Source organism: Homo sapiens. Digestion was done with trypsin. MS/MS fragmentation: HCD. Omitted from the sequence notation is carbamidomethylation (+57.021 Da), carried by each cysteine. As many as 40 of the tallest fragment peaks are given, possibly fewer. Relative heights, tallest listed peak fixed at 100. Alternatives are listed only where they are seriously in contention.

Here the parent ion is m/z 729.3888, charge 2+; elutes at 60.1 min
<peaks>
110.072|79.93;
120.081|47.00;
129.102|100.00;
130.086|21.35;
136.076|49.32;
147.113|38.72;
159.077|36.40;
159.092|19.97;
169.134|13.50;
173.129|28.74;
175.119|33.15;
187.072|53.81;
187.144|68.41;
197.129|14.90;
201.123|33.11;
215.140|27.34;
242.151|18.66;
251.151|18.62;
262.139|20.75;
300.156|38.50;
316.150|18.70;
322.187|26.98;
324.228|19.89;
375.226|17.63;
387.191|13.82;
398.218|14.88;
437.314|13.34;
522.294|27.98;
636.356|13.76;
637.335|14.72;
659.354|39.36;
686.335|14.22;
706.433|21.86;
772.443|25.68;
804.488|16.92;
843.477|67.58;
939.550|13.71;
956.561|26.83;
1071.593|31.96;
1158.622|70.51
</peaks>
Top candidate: DALSDLALHFLN(+0.98)K
Estimated confidence: high
Mods: deamidation on N12
Molecular formula: C66H104N16O21
Error: +4.7 ppm
Intensity explained: 73%
Cleavages seen: 11 of 12
From protein: T-complex protein 1 subunit delta (CCT4, P50991)
Organism: Homo sapiens
Fragment matches:
<peaks>
110.072|79.93 <imm. H>;
120.081|47.00 <imm. F>;
129.102|100.00 <y1-H2O>;
130.086|21.35 <y1-NH3>;
136.076|49.32 <?>;
147.113|38.72 <y1>;
159.077|36.40 <a2>;
159.092|19.97 <?>;
169.134|13.50 <?>;
173.129|28.74 <internal LS-CO>;
175.119|33.15 <?>;
187.072|53.81 <b2>;
187.144|68.41 <?>;
197.129|14.90 <?>;
201.123|33.11 <internal LS>;
215.140|27.34 <?>;
242.151|18.66 <?>;
251.151|18.62 <internal LH>;
262.139|20.75 <y2>;
300.156|38.50 <b3>;
316.150|18.70 <internal LSD>;
322.187|26.98 <internal ALH>;
324.228|19.89 <?>;
375.226|17.63 <y3>;
387.191|13.82 <b4>;
398.218|14.88 <internal LHF>;
437.314|13.34 <?>;
522.294|27.98 <y4>;
636.356|13.76 <y11^2>;
637.335|14.72 <?>;
659.354|39.36 <y5>;
686.335|14.22 <b7>;
706.433|21.86 <?>;
772.443|25.68 <y6>;
804.488|16.92 <?>;
843.477|67.58 <y7>;
939.550|13.71 <?>;
956.561|26.83 <y8>;
1071.593|31.96 <y9>;
1158.622|70.51 <y10>
</peaks>